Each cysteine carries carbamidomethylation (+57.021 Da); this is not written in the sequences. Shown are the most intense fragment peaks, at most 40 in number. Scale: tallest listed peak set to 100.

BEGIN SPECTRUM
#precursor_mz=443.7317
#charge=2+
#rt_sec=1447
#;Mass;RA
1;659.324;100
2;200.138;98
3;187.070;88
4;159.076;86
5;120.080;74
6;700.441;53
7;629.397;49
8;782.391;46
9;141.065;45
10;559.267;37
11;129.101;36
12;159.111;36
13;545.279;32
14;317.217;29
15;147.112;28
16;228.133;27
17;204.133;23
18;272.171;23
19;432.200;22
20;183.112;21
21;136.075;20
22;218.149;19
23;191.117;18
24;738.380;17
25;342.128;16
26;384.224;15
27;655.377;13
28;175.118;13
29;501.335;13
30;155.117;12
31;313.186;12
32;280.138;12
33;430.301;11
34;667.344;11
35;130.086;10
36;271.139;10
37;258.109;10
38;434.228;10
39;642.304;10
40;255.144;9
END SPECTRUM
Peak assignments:
- 175.118: y(1)
- 200.138: a(2)
- 228.133: b(2)
- 255.144: y(2)-17
- 272.171: y(2)
- 432.200: y(3)
- 545.279: y(4)
- 642.304: y(5)-17
- 659.324: y(5)
Likeliest peptide: NLNLCPR
Est. probability: 0.99
Mods: only the fixed ones | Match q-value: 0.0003 | From protein: Cns1/TTC4 wheel domain-containing protein (ttc-4, Q09974) | Observed mass: 885.449 Da | Residues whose order the peaks leave open: N1-L2

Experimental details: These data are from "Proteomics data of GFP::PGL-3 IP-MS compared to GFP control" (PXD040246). The material is from Caenorhabditis elegans. Conditions of this sample: material: embryos; treatment: heat stress (26 °C); extract: GFP-Trap immunoprecipitation. Cleaved with trypsin. Fragment spectra were generated by HCD and measured on Orbitrap Exploris 480.